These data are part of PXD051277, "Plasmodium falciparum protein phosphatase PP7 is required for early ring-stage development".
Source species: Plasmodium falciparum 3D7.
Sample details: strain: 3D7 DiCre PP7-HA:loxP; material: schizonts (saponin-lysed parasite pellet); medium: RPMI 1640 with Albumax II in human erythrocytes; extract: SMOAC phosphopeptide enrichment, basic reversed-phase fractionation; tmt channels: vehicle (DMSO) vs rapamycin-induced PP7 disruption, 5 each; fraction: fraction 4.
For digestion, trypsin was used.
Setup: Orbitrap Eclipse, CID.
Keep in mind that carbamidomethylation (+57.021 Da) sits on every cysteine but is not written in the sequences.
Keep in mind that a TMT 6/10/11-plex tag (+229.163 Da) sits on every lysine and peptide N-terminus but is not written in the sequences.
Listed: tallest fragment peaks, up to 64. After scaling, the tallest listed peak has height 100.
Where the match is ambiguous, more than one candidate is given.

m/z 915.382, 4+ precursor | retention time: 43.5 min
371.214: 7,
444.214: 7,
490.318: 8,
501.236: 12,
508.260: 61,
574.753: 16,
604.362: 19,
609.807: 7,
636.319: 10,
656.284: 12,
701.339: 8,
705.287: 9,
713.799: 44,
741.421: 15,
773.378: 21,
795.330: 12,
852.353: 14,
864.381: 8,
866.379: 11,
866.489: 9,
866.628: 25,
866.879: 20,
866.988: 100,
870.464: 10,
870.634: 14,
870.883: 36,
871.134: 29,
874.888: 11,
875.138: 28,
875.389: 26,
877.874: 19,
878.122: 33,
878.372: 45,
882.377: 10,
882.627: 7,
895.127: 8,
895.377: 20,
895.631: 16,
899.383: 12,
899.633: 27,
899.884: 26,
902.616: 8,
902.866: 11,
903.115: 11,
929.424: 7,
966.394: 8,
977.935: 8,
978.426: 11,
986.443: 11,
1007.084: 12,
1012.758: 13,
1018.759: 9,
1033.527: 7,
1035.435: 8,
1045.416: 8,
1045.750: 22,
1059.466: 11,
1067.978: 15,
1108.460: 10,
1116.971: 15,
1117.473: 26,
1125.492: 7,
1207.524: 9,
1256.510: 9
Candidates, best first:
1. YDQHNNM[Oxidation]YDYNNNNNNS[Phospho]NAYEHNNK (99%)
Share of listed intensity explained: 43% | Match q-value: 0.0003 | Neutral mass: 3657.499 Da | Order not fixed by the main ion series: Y1-D2, N14-S17, N18-A19, N24-K25
Peak assignments:
* 371.214 = y4++
* 444.214 = b5++
* 490.318 = y2
* 501.236 = b6++
* 508.260 = b2
* 574.753 = b7++
* 604.362 = y3
* 609.807 = y8++
* 636.319 = b3
* 656.284 = b8++
* 701.339 = y10-H3PO4++
* 705.287 = b9-NH3++
* 713.799 = b9++
* 741.421 = y4
* 773.378 = b4
* 795.330 = b10++
* 852.353 = b11++
* 870.464 = y5
* 899.383 = parent-CH4SO++++
* 899.633 = parent-CH4SO++++ iso1
* 899.884 = parent-CH4SO++++ iso2
* 929.424 = y14-H3PO4++
* 966.394 = b13++
* 986.443 = y15-H3PO4++
* 1033.527 = y6
* 1035.435 = y15++
* 1067.978 = y16-H3PO4++
* 1108.460 = y16-NH3++
* 1116.971 = y16++
* 1117.473 = y16++ iso1
* 1125.492 = y17-H3PO4++